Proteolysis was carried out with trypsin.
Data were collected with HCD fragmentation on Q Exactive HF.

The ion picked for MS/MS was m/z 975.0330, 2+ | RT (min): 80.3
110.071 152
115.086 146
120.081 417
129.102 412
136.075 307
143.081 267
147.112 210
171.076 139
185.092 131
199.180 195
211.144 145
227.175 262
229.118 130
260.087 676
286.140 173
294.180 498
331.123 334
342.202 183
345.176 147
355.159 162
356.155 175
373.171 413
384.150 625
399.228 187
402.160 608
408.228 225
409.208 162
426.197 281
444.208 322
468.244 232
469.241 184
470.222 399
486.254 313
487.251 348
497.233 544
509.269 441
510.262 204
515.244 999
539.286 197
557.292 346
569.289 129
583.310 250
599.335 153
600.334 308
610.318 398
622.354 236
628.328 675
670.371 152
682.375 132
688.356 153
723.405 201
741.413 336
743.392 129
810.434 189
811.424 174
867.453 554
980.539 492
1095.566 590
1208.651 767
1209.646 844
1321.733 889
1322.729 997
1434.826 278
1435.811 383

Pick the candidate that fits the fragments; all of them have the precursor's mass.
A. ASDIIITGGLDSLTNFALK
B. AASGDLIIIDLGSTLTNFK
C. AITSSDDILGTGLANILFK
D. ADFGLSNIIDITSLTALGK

AASGDLIIIDLGSTLTNFK, listed as B. Matched b and y ion counts: 1 for A, 18 for B, 2 for C and 2 for D.

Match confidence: 0.99
Fragment matches:
  115.086 a2
  120.081 F immonium
  129.102 y1-H2O
  143.081 b2
  147.112 y1
  199.180 int. LI-CO
  227.175 int. LI
  229.118 int. DL
  260.087 int. SGD
  286.140 int. GDL
  294.180 y2
  331.123 int. ASGD
  342.202 int. DLI
  373.171 int. SGDL
  384.150 b5-H2O
  402.160 b5
  408.228 y3
  487.251 a6
  497.233 b6-H2O
  509.269 y4
  515.244 b6
  539.286 y10-H2O++
  600.334 a7
  610.318 b7-H2O
  622.354 y5
  628.328 b7
  723.405 y6
  741.413 b8
  810.434 y7
  867.453 y8
  980.539 y9
  1095.566 y10
  1208.651 y11
  1209.646 y11 isotope
  1321.733 y12
  1322.729 y12 isotope
  1434.826 y13